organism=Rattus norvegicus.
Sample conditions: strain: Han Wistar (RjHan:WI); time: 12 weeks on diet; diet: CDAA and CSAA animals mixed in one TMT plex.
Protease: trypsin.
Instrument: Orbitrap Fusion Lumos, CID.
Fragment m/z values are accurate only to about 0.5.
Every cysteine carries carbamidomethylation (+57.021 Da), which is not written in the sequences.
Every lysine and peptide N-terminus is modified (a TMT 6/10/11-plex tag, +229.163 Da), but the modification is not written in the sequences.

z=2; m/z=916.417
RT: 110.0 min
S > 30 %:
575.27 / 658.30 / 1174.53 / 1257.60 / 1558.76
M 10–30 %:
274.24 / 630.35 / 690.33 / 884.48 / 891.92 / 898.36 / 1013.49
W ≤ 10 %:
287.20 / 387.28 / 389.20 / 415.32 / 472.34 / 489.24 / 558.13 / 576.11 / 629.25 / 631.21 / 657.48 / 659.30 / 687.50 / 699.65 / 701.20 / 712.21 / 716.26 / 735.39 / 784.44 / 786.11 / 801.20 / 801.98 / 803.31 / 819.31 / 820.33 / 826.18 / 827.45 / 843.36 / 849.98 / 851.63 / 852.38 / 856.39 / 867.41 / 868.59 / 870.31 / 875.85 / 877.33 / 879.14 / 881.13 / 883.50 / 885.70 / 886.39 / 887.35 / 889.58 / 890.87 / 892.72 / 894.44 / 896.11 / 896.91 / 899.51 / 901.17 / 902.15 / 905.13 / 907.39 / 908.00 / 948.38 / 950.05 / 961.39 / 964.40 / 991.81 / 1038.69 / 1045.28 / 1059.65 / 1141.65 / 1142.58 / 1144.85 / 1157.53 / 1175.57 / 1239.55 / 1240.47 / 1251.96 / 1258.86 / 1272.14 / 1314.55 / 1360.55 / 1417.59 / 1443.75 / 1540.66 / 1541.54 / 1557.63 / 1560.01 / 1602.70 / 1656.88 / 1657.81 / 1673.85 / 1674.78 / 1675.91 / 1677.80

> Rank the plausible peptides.
GQGWPEEEDGEDVR (confidence 99%)

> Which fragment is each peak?
b12 1558.76, b9 1257.60, y10 1174.53, b4 658.30, y5 575.27, y2 274.24, a4 630.35, b6 884.48, b7 1013.49, y6 690.33, y7 819.31, b11 1443.75, prec-18^2+ 907.39, b8 1142.58, y8 948.38, b3 472.34, b13 1657.81, y12 1417.59, y10 M+1 1175.57, y3 389.20, y11 1360.55, b12-18 1540.66, y5 M+1 576.11, b6-17 867.41, b2 415.32, a2 387.28, b12-18 M+1 1541.54, b4 M+1 659.30, y7 M+1 820.33

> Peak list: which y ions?
y2, y3, y5, y6, y7, y8, y10, y11 and y12.

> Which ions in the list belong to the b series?
b2, b3, b4, b6, b7, b8, b9, b11, b12 and b13.

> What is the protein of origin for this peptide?
Myosin light chain kinase, smooth muscle (Mylk, D3ZFU9), residues 853 to 866.